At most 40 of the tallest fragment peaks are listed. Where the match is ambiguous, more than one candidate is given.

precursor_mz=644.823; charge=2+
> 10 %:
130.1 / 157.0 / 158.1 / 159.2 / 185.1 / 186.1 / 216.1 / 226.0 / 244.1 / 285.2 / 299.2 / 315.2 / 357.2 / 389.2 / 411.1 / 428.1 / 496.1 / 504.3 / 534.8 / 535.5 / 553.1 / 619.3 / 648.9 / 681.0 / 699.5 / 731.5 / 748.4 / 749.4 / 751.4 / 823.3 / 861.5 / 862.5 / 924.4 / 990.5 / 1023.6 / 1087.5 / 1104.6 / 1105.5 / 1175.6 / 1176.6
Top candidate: IANEIEDDTLR
Conf.: firm
Modifications: none; Calculated mass: 1287.6307 Da; Bond coverage: 8 of 10; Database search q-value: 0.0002; Protein: Uncharacterized protein (DVU_1455, Q72C29); Position in protein: 66-76; Protein's organism: Nitratidesulfovibrio vulgaris; Residues the ladder does not order: T9-R11
Assigned peaks:
- y3, 389.2
- y4, 504.3
- y5, 619.3
- y6, 748.4
- y7, 861.5
- y8, 990.5
- y9, 1104.6
- y9^2, 553.1
- y10, 1175.6
- b2, 185.1
- b3, 299.2
- b4, 428.1
- y9-NH3, 1087.5
- b4-NH3, 411.1
- a2 or y1-H2O, 157.0
- y6 13C, 749.4
- y7 13C, 862.5
- y9 13C, 1105.5
- y10 13C, 1176.6

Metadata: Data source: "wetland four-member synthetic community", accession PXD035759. Experimental condition: organism: Ruminiclostridium cellulolyticum + Desulfovibrio vulgaris + Methanospirillum hungatei + Methanosaeta concilii; strain: H10 + Hildenborough + JF-1 + GP6; material: cells (quad-culture cell pellet); medium: modified VM medium with 10 g/L cellulose. The proteins had been digested by trypsin. Recorded with HCD fragmentation (instrument: LTQ Orbitrap Elite). Fragments were measured at unit resolution, so match them within 0.5 m/z.